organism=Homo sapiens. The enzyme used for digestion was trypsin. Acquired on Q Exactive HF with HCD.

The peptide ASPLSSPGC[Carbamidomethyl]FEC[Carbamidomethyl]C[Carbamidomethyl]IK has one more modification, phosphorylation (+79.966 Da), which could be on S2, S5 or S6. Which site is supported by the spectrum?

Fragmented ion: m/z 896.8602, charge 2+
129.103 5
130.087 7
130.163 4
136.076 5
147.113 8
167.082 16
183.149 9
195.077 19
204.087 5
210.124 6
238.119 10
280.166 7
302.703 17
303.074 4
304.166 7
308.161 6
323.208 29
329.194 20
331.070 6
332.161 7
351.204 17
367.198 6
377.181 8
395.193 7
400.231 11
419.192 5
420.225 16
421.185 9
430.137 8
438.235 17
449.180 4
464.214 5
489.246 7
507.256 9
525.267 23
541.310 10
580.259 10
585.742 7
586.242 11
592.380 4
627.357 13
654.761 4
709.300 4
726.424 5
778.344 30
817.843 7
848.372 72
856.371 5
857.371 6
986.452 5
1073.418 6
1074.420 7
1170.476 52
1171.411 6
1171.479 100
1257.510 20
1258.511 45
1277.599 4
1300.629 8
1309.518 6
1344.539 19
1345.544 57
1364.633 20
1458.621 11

The signal assigned to b4 at 449.180 and y11 at 1344.539 is compatible with S2 and not with S5. Placement on S2 fits b4 at 449.180, y10 at 1257.510 and y11 at 1344.539; placement on S6 does not. With the modification at S2, the peptide reads AS[Phospho]PLSSPGC[Carbamidomethyl]FEC[Carbamidomethyl]C[Carbamidomethyl]IK.

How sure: confident, 99%
Annotated peaks: 129.103 -> y1-H2O, 130.087 -> y1-NH3, 147.113 -> y1, 238.119 -> b3-H3PO4, 351.204 -> b4-H3PO4, 420.225 -> y3, 421.185 -> a4, 438.235 -> b5-H3PO4, 449.180 -> b4, 525.267 -> b6-H3PO4, 580.259 -> y4, 585.742 -> y9^2+, 709.300 -> y5, 856.371 -> y6, 1073.418 -> y8, 1074.420 -> y8 isotope, 1170.476 -> y9, 1257.510 -> y10, 1344.539 -> y11